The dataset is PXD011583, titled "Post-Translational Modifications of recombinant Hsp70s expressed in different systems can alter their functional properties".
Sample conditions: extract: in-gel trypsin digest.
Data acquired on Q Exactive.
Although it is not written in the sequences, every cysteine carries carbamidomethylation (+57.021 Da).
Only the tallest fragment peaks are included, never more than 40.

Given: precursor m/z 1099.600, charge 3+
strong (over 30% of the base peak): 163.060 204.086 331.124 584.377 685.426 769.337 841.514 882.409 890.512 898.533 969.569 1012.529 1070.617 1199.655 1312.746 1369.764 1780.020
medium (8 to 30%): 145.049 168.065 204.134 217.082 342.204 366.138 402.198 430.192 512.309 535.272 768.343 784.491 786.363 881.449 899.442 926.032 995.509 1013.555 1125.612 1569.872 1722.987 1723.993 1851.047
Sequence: unknown
Precursor neutral mass: 3295.778 Da